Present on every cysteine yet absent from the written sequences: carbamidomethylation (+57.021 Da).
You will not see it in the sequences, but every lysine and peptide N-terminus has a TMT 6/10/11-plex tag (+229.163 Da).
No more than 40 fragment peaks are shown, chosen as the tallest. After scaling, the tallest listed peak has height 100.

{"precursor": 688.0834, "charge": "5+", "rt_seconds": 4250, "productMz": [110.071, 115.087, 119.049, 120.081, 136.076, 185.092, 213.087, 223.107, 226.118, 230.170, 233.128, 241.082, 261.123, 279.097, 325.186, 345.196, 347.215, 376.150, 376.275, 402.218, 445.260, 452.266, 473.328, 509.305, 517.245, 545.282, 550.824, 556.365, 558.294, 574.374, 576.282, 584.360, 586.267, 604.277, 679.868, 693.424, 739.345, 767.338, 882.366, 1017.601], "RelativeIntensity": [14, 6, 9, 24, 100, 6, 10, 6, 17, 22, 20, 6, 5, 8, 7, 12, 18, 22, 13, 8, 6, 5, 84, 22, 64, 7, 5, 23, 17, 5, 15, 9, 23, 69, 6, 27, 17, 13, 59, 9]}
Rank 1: DGDSYDPYDFS[Phospho]DTEEEM[Oxidation]PQVHT[Phospho]PK
Conf.: 35%
Alternative assignments: DGDSYDPY[Phospho]DFSDTEEEM[Oxidation]PQVHT[Phospho]PK, probability 30%; DGDSYDPYDFSDT[Phospho]EEEM[Oxidation]PQVHT[Phospho]PK, probability 25%
Source protein: DNA replication licensing factor MCM3 (MCM3, P25205)
Location: 701-724
Protein's organism: Homo sapiens
Observed mass: 3435.381 Da
Fragment ions, taking the likeliest candidate:
376.275 → y1
473.328 → y2
558.294 → y7^2
345.196 → b1
402.218 → b2
517.245 → b3
604.277 → b4
767.338 → b5
882.366 → b6
556.365 → y3-H3PO4
693.424 → y4-H3PO4
347.215 → y4-H3PO4^2
1017.601 → y7-H3PO4
509.305 → y7-H3PO4^2
586.267 → b4-H2O
576.282 → a4
739.345 → a5
185.092 → int. DP-CO
213.087 → int. DP
226.118 → int. PQ
233.128 → int. PY-CO
261.123 → int. PY
279.097 → int. YD
325.186 → int. PQV
376.150 → int. YDP
110.071 → immonium H
120.081 → immonium F
136.076 → immonium Y
230.170 → intact tag

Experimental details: Organism of origin: Homo sapiens. Sample conditions: material: biliary tract cancer cells; strain: KKU-100; time: 30 min; extract: Fe(III)-IMAC phosphopeptide enrichment. Cleavage enzyme: trypsin. The mass spectrometer was Q Exactive.